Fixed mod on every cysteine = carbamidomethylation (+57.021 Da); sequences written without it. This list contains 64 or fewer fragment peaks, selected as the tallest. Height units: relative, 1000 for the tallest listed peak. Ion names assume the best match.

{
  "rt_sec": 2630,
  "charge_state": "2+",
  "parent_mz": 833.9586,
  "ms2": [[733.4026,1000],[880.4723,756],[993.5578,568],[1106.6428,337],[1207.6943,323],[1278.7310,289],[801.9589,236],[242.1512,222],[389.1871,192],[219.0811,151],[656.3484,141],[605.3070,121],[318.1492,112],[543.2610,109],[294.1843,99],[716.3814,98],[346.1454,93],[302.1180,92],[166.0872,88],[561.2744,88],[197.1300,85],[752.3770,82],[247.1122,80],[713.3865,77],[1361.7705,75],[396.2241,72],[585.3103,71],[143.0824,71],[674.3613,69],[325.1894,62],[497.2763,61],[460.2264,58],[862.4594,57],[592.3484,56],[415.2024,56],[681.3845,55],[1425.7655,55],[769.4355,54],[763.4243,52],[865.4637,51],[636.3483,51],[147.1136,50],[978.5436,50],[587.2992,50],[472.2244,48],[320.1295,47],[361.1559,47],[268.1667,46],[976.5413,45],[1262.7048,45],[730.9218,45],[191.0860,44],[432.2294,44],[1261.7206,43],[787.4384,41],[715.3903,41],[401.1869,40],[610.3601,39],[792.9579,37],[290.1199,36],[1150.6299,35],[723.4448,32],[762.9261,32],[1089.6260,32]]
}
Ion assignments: y6 (733.40) | y7 (880.47) | y8 (993.56) | y9 (1106.64) | y10 (1207.69) | y11 (1278.73) | parent-CH4SO++ (801.96) | b3 (242.15) | b4 (389.19) | int(M(ox)A) (219.08) | b7-H2O (656.35) | int(AVM(ox)) (318.15) | b6-H2O (543.26) | y2 (294.18) | y6-NH3 (716.38) | int(M(ox)AT-H2O) (302.12) | b6 (561.27) | int(VM(ox)) (247.11) | y12++ (713.39) | y12-CH4SO (1361.77) | b5-CH4SO (396.22) | b2 (143.08) | b7 (674.36) | b4-CH4SO (325.19) | y8++ (497.28) | b5 (460.23) | y7-H2O (862.46) | y12-CH4SO++ (681.38) | y12 (1425.77) | b8-H2O (769.44) | y13++ isotope (763.42) | y5 (636.35) | y1 (147.11) | int(PGREF) (587.30) | int(M(ox)AT) (320.13) | y8-NH3 (976.54) | y13-CH4SO++ (730.92) | int(M(ox)A-CO) (191.09) | y7-NH3++ (432.23) | b8 (787.44) | y6-H2O (715.39) | b7-CH4SO (610.36) | b8-CH4SO (723.44) | y13++ (762.93) | y9-NH3 (1089.63)
Proposed sequence: AAVM(ox)ATLLFPGREFK
Est. probability: 0.99
Runners-up: n/a
Molecular formula: C77H123N19O20S
Precursor error: +6.8 ppm
Explained intensity: 85%
Bond coverage: 11 of 14
Protein match: Methylthioribulose-1-phosphate dehydratase (APIP, Q96GX9)
Protein positions: 120-134
Measured neutral mass: 1665.903 Da

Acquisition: Sample: Homo sapiens. Enzymatic digestion was performed using trypsin. Fragmentation type: HCD.